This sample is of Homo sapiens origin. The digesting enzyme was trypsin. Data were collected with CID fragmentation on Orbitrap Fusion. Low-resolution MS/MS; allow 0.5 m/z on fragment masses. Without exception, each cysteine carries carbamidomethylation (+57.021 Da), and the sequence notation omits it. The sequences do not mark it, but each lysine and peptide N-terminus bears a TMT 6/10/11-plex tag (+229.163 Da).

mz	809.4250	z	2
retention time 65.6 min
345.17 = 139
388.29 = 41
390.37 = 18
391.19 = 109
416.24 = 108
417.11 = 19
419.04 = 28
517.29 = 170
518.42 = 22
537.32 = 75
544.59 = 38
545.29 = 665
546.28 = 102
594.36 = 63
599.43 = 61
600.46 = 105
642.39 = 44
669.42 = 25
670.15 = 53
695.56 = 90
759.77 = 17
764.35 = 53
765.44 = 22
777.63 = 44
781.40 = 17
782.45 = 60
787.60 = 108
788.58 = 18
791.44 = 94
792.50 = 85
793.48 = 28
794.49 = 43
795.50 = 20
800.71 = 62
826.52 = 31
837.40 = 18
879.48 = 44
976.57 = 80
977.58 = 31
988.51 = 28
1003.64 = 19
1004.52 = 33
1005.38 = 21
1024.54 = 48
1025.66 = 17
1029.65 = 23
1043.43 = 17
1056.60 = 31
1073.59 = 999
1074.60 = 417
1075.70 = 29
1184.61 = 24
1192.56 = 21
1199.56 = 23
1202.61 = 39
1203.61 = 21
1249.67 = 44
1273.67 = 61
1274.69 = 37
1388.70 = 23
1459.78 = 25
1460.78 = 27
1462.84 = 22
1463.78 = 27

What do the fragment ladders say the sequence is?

The precursor's neutral mass is 1616.835 Da, given m/z 809.4250 and charge 2+.

y ions: C-terminus first, starting mass water plus a proton (19.018):
y ion 594.36: +575.34 = a gap (residues unknown)
y ion 695.56: +101.20 = T
y ion 792.50: +96.94 = P
y ion 879.48: +86.98 = S
y ion 976.57: +97.09 = P
y ion 1073.59: +97.02 = P
y ion 1202.61: +129.02 = E
y ion 1273.67: +71.06 = A
Last y ion to whole peptide (MH+): 344.17 = D with the terminal +229.16

b series, reading in from the N-terminus, initial value a proton (1.007):
b1 345.17: +344.16 = D with the terminal +229.16
b2 416.24: +71.07 = A
b3 545.29: +129.05 = E
b4 642.39: +97.10 = P
b6 826.52: +184.13 = a gap (could be A + L/I, or P + S, in either order)
b8 1024.54: +198.02 = a gap (could be P + T, or V + V, in either order)
b10 1192.56: +168.02 = a gap (could be A + P, in either order)
b11 1249.67: +57.11 = G
Remaining mass between the last b ion and MH+ - H2O: 350.16 = a gap (residues unknown)

From these steps alone: DAEPPSPT[168.02]G[350.16].

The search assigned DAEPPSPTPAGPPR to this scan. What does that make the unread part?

168.02: PA, 168.090 by calculation
350.16: PPR, 350.207 by calculation
Its calculated mass is 1616.836 Da, and the precursor gives 1616.835.

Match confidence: confident, 99%
Peaks accounted for: 345.17 b1, 388.29 a2, 416.24 b2, 417.11 b2+i, 517.29 a3, 537.32 y11²⁺, 545.29 b3, 546.28 b3+i, 594.36 y6, 642.39 b4, 695.56 y7, 792.50 y8, 793.48 y8+i, 826.52 b6, 879.48 y9, 976.57 y10, 977.58 y10+i, 1024.54 b8, 1025.66 b8+i, 1056.60 y11-NH3, 1073.59 y11, 1074.60 y11+i, 1184.61 y12-H2O, 1192.56 b10, 1202.61 y12, 1203.61 y12+i, 1249.67 b11, 1273.67 y13, 1274.69 y13+i